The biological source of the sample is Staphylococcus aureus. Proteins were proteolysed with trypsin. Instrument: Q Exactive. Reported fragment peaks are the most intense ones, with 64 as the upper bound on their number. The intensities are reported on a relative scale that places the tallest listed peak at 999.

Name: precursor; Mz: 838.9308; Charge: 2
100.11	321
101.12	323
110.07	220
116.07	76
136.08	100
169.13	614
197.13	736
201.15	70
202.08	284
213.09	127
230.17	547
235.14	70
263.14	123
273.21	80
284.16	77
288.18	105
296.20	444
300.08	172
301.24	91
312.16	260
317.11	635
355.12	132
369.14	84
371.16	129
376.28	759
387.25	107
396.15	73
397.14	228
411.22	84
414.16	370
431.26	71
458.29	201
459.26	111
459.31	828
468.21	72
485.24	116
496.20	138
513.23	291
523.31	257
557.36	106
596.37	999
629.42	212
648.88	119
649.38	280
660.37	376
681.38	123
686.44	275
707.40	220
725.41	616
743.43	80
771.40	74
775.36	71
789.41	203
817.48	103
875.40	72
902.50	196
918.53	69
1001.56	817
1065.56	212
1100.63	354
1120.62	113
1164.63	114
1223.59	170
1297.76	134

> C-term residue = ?
Residue: lysine (K).

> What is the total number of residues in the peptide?
12 residues.

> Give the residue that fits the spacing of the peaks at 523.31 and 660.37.
The difference is 137.06, which corresponds to histidine (H), residue mass 137.06.

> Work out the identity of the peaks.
{"376.28": "y1", "523.31": "y2", "660.37": "y3", "789.41": "y4", "902.50": "y5", "1065.56": "y6", "1164.63": "y7", "202.08": "b2", "317.11": "b3", "414.16": "b4", "513.23": "b5", "775.36": "b7", "459.31": "y2-CH4SO", "596.37": "y3-CH4SO", "725.41": "y4-CH4SO", "771.40": "y4-H2O", "1001.56": "y6-CH4SO", "1100.63": "y7-CH4SO", "300.08": "b3-NH3", "396.15": "b4-H2O", "397.14": "b4-NH3", "496.20": "b5-NH3", "485.24": "a5", "296.20": "int. PVV", "312.16": "int. DPV", "411.22": "int. DPVV", "459.26": "int. PVVY", "110.07": "imm(H)", "136.08": "imm(Y)", "230.17": "cleaved tag"}

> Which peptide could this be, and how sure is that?
SNDPVVYLEHM[+15.9949]K[+229.1629]
Confidence: firm, 99%